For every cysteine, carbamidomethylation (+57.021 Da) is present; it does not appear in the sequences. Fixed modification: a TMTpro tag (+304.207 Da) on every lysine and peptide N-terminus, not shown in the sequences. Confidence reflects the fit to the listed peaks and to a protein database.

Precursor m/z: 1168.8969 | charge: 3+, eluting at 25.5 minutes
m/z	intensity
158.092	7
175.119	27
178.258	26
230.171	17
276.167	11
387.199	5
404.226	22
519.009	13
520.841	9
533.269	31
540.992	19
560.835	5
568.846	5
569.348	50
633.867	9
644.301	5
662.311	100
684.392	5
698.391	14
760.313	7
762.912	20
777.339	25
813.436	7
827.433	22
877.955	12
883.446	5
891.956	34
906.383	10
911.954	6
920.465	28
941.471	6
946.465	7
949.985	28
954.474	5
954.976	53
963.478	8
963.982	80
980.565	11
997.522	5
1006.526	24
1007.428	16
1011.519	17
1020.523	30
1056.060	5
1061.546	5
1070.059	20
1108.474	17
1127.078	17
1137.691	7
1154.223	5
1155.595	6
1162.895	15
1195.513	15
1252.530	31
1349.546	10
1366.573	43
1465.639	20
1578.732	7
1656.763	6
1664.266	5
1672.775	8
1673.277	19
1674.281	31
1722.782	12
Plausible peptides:
1. KREDEEEEEGSIVNGSTTEDEEQTR (0.99)
PTMs: only the fixed ones; Formula: C129[13C]14H232N36[15N]4O61; Calculated mass: 3503.6633 Da; Mass error: +1.6 ppm; Intensity explained: 75%; Cleavages seen: 21 of 24; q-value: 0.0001; Organism: Mus musculus; Observed mass: 3503.669 Da
Peak annotations: 175.119: y1 | 276.167: y2 | 404.226: y3 | 533.269: y4 | 662.311: y5 | 777.339: y6 | 906.383: y7 | 1007.428: y8 | 1108.474: y9 | 1195.513: y10 | 1252.530: y11 | 1366.573: y12 | 1465.639: y13 | 1578.732: y14 | 1722.782: y16 | 1137.691: b4 | 569.348: b4^2+ | 633.867: b5^2+ | 698.391: b6^2+ | 762.912: b7^2+ | 827.433: b8^2+ | 891.956: b9^2+ | 920.465: b10^2+ | 963.982: b11^2+ | 1020.523: b12^2+ | 1070.059: b13^2+ | 1127.078: b14^2+ | 1155.595: b15^2+ | 158.092: y1-17 | 387.199: y3-17 | 644.301: y5-18 | 760.313: y6-17 | 1349.546: y12-17 | 560.835: b4-17^2+ | 883.446: b9-17^2+ | 911.954: b10-17^2+ | 954.976: b11-18^2+ | 1011.519: b12-18^2+ | 1061.546: b13-17^2+ | 1162.895: p-18^3+

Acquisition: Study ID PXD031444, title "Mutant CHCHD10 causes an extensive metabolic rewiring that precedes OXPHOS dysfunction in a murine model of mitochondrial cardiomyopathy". The origin of the sample is Mus musculus. Sample conditions: material: heart. The proteins underwent trypsin digestion. The measurements used Orbitrap Fusion Lumos as the mass spectrometer and HCD for fragmentation.